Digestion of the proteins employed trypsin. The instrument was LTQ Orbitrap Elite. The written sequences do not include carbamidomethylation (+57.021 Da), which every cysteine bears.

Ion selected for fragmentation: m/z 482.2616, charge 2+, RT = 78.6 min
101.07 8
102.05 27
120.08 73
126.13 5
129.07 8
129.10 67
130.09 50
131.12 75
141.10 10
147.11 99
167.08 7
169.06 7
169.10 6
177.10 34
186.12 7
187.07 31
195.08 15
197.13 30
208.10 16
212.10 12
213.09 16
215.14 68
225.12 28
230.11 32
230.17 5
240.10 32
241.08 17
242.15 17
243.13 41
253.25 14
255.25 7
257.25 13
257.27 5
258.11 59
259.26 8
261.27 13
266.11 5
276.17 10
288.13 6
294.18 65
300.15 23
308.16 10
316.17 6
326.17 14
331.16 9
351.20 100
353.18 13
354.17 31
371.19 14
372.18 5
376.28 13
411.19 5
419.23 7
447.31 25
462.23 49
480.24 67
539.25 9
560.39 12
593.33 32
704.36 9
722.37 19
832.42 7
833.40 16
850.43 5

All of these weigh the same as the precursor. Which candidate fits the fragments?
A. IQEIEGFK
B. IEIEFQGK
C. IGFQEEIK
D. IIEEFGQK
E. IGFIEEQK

A
b and y ions that find a matching peak: 9 for A, 3 for B, 2 for C, 2 for D and 2 for E.

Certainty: confident
Peaks accounted for: 101.07: Q immonium, 102.05: E immonium, 120.08: F immonium, 129.10: y1-H2O, 130.09: y1-NH3, 147.11: y1, 169.06: internal EG-H2O, 187.07: internal EG, 215.14: internal EI-CO, 225.12: b2-NH3, 230.11: internal QE-CO, 240.10: internal QE-H2O, 242.15: b2, 243.13: internal EI, 258.11: internal QE, 276.17: y2-H2O, 294.18: y2, 300.15: internal IEG, 351.20: y3, 353.18: b3-H2O, 354.17: b3-NH3, 371.19: b3, 372.18: internal EIE, 462.23: y4-H2O, 480.24: y4, 593.33: y5, 704.36: y6-H2O, 722.37: y6, 832.42: y7-H2O, 833.40: y7-NH3, 850.43: y7